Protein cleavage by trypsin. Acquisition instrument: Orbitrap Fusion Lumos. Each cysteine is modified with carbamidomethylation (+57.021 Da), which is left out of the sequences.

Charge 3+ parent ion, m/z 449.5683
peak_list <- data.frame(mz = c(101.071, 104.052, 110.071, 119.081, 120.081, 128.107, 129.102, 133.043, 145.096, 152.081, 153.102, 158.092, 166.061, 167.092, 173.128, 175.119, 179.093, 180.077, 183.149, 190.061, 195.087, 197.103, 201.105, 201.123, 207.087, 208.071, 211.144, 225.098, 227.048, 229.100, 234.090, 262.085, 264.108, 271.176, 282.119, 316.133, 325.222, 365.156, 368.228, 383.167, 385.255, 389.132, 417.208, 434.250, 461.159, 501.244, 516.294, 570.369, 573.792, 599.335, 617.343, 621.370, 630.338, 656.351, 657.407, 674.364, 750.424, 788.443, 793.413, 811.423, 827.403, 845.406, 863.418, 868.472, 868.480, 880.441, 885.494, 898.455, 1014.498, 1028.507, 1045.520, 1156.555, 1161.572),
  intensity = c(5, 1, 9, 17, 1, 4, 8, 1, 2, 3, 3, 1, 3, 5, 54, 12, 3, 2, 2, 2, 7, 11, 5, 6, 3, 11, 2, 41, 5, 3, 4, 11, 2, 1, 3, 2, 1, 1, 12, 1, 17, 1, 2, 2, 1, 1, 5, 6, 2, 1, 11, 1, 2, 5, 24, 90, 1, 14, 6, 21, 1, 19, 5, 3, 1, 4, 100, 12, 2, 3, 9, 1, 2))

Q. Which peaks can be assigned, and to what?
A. 175.12 -> y1 +R; 385.26 -> y3 +PL; 570.37 -> y5 +GK; 657.41 -> y6 +S; 788.44 -> y7 +M; 885.49 -> y8 +P; 1045.52 -> y9 +C; 573.79 -> y10^2+ +T; 201.12 -> b2 +TV; 158.09 -> y1-17; 271.18 -> y2-17; 368.23 -> y3-17; 868.47 -> y8-17; 434.25 -> y8-18^2+; 1028.51 -> y9-17; 173.13 -> a2; 183.15 -> internal-PL-28; 201.11 -> internal-PM-28; 211.14 -> internal-PL; 229.10 -> internal-PM; 234.09 -> internal-TC-28; 262.09 -> internal-TC; 316.13 -> internal-PMS; 389.13 -> internal-CPM; 501.24 -> internal-PMSGK; 104.05 -> imm. M; 133.04 -> imm. C(cam)

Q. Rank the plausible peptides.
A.
- TVTCPMSGKPLR | 99%

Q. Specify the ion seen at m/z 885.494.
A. The identity of the m/z 885.494 peak is y8: the last 8 residues (PMSGKPLR), charge 1+.

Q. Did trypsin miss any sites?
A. No, none.

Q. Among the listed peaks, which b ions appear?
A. b2.